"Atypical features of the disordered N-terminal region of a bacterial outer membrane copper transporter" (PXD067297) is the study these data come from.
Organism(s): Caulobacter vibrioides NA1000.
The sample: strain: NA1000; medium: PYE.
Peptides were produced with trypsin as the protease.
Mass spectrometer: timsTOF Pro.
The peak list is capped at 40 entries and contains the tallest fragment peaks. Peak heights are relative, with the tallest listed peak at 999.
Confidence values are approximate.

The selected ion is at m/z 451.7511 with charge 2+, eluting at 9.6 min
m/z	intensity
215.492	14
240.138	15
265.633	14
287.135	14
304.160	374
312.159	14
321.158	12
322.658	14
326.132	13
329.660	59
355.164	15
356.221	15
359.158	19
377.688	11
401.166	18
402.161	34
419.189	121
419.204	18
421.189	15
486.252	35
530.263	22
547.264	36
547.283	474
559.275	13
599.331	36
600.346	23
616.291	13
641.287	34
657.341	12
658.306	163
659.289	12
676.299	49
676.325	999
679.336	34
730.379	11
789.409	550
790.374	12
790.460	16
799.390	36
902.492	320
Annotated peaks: {"y2": 304.160, "y3": 419.189, "y4": 547.283, "y5": 676.325, "y6": 789.409, "b3": 356.221, "y2-17": 287.135, "y3-17": 402.161, "y4-17^2+": 265.633, "y5-18^2+": 329.660, "p": 902.492, "int(LEKD)": 486.252}
Peptide call: LLEKDER (0.99)
Modified residues: none; Elemental formula: C38H67N11O14; Mass error: +0.8 ppm; Explained intensity: 81%; Bonds covered: 5 of 6; Protein match: Protein FlbA (flbA, P21296); Location: 83-89; Protein's organism: Caulobacter vibrioides; Neutral mass: 901.488 Da